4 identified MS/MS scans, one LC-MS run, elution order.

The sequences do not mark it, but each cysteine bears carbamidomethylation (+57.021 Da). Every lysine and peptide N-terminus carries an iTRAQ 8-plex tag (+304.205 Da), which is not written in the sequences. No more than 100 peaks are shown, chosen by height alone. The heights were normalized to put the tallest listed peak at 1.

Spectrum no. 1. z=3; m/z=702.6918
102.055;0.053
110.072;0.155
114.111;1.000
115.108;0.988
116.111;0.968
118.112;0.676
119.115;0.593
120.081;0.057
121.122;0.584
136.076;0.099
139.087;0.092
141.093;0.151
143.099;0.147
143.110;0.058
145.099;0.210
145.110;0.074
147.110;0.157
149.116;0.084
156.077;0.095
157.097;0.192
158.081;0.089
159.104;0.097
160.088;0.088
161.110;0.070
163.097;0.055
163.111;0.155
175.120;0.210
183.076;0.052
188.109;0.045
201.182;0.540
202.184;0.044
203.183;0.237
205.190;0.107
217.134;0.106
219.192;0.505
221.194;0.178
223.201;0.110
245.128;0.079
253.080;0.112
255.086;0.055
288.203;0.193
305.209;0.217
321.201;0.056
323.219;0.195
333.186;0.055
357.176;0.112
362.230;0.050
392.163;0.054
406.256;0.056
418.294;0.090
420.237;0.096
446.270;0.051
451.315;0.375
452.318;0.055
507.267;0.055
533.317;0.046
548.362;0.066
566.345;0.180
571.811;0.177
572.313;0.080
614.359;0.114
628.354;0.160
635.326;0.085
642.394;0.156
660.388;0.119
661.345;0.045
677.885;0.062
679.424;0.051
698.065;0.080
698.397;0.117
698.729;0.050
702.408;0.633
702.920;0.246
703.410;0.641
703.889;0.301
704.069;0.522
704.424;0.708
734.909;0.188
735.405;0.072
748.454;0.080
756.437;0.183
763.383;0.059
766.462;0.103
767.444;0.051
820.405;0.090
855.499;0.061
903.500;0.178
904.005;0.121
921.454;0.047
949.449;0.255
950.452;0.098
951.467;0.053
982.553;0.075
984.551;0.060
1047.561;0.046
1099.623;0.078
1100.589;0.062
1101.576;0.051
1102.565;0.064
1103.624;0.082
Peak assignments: 102.055: immonium E | 114.111: reporter | 115.108: reporter | 116.111: reporter | 118.112: reporter | 119.115: reporter | 121.122: reporter | 305.209: whole tag | 406.256: b1 | 451.315: y1 | 452.318: y1+i | 566.345: y2 | 635.326: b3 | 679.424: y3 | 748.454: y4-H2O | 763.383: b4 | 766.462: y4 | 820.405: b5 | 921.454: a6 | 949.449: b6 | 950.452: b6+i
Suggested sequence: TNDQGEPFM[Oxidation]SIDK (prob. 0.90)

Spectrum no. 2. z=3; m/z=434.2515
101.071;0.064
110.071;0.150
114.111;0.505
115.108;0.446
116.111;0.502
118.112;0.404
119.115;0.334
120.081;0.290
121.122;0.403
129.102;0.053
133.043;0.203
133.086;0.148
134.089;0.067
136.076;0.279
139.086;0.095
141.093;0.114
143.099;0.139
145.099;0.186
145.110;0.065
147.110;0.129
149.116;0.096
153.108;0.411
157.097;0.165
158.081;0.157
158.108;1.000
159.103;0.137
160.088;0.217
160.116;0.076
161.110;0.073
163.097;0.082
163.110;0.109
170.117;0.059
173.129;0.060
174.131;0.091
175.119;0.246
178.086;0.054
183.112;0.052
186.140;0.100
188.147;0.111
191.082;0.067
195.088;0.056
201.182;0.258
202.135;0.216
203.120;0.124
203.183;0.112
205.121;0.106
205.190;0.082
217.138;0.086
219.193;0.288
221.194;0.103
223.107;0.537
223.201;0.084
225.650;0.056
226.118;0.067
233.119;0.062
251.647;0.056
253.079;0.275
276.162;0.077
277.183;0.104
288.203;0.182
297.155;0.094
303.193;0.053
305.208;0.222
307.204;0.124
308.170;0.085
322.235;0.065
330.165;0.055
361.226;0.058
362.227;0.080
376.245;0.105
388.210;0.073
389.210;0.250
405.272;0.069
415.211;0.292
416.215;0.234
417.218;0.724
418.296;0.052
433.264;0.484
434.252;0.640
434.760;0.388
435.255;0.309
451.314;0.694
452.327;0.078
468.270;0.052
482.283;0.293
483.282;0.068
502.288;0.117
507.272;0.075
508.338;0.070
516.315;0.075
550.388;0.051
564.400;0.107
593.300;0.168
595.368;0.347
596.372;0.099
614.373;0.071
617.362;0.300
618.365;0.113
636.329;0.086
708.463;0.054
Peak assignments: 101.071: immonium Q | 110.071: immonium H | 114.111: reporter | 115.108: reporter | 116.111: reporter | 118.112: reporter | 119.115: reporter | 121.122: reporter | 133.043: immonium C(cam) | 175.119: y1 | 288.203: y2 | 405.272: a1 | 434.252: precursor^3 | 482.283: y4 | 483.282: y4+i | 507.272: b6^2 | 593.300: b2 | 595.368: y5 | 596.372: y5+i | 708.463: y6
Suggested sequence: QCILGHLR (prob. 0.90)

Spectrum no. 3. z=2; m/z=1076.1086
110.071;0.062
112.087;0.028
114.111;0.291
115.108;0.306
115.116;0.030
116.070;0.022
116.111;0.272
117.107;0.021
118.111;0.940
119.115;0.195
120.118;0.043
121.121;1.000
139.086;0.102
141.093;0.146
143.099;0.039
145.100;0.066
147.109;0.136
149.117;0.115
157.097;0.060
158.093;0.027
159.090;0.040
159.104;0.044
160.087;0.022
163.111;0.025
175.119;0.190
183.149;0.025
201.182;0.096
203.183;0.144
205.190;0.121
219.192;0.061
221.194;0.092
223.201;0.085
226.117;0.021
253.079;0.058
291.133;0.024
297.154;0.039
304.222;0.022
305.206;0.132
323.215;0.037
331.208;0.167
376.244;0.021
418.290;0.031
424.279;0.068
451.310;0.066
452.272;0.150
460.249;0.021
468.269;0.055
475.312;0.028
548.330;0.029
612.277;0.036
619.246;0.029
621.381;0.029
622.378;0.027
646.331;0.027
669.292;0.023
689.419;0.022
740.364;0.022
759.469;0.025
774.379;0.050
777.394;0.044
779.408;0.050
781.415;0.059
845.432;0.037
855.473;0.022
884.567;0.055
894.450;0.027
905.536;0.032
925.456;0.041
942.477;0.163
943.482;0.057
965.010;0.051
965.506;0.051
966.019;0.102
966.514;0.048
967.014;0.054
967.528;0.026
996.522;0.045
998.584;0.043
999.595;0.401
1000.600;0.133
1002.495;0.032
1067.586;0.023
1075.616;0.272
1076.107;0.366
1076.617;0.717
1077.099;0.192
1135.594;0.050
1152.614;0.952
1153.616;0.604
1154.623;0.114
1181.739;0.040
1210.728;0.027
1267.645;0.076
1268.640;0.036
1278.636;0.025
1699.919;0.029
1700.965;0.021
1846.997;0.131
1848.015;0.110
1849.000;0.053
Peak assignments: 112.087: immonium R-NH3 | 114.111: reporter | 115.108: reporter | 115.116: reporter | 116.111: reporter | 117.107: reporter | 118.111: reporter | 119.115: reporter | 120.118: reporter | 121.121: reporter | 157.097: int. GV | 158.093: y1-NH3 | 159.090: immonium W | 175.119: y1 | 226.117: int. PAG | 297.154: int. PAGA | 331.208: y3 | 424.279: a1 | 460.249: y4 | 548.330: int. KD | 612.277: int. PAGAWE | 646.331: y5 | 689.419: b7^2 | 774.379: y7 | 845.432: y8 | 884.567: b2 | 925.456: y9-NH3 | 942.477: y9 | 943.482: y9+i | 999.595: b3 | 1000.600: b3+i | 1067.586: precursor-NH3^2 | 1076.107: precursor^2 | 1076.617: precursor^2+i | 1135.594: y11-NH3 | 1152.614: y11 | 1153.616: y11+i | 1154.623: y11+2i | 1267.645: y12 | 1268.640: y12+i | 1699.919: y13
Suggested sequence: FKDPLPAGAWEGVR (prob. 0.99)

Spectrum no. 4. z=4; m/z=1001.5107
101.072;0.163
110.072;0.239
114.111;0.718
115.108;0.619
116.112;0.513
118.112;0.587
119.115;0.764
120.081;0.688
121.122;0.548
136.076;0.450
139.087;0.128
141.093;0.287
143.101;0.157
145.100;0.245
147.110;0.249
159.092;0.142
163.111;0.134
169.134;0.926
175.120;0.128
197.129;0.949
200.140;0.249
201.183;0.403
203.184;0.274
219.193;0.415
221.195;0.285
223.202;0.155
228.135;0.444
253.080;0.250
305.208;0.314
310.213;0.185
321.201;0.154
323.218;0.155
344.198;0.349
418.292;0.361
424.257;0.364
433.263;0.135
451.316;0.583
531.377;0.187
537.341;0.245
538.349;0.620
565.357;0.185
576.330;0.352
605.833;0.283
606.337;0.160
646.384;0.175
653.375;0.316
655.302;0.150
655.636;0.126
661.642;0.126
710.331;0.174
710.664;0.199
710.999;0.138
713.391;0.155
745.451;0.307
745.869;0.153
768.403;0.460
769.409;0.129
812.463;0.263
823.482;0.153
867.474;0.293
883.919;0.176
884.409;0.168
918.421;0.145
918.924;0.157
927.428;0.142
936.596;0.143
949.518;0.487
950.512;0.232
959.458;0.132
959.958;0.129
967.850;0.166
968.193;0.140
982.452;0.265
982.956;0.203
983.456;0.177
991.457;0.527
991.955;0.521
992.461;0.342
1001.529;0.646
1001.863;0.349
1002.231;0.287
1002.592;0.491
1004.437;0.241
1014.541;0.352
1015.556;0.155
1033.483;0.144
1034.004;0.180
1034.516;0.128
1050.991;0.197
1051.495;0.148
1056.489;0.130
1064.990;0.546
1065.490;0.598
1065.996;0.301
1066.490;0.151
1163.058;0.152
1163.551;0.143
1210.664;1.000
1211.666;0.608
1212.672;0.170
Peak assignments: 101.072: immonium Q | 110.072: immonium H | 114.111: reporter | 115.108: reporter | 116.112: reporter | 118.112: reporter | 119.115: reporter | 121.122: reporter | 159.092: immonium W | 310.213: int. PVI | 344.198: int. FPV | 424.257: int. PVIN | 451.316: y1 | 537.341: int. PVINL | 538.349: y2 | 576.330: b3 | 605.833: y8^2 | 606.337: y8^2+i | 653.375: y3 | 710.331: b15^3 | 710.664: b15^3+i | 710.999: b15^3+2i | 713.391: b4 | 745.869: b10^2 | 768.403: y4 | 769.409: y4+i | 812.463: b5 | 867.474: y5 | 883.919: b12^2 | 918.421: b13-H2O^2 | 918.924: b13-H2O^2+i | 927.428: b13^2 | 949.518: b6 | 982.452: b14-H2O^2 | 982.956: b14-H2O^2+i | 983.456: b14-H2O^2+2i | 991.457: b14^2 | 991.955: b14^2+i | 992.461: b14^2+2i | 1014.541: y6 | 1064.990: b15^2 | 1065.490: b15^2+i | 1065.996: b15^2+2i | 1066.490: b15^2+3i | 1163.058: b17^2 | 1163.551: b17^2+i | 1210.664: y8 | 1211.666: y8+i | 1212.672: y8+2i
Suggested sequence: GVDHVHPEWEM[Oxidation]ESQFPVINLQPVFVDDSK (prob. 0.99)

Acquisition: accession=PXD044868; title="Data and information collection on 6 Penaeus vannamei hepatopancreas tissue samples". The analysed material came from Penaeus vannamei. Conditions of this sample: material: hepatopancreas; treatment: white spot syndrome virus infection; time: 12 h post infection. Protease for the digest: trypsin. These spectra were measured on Q Exactive HF.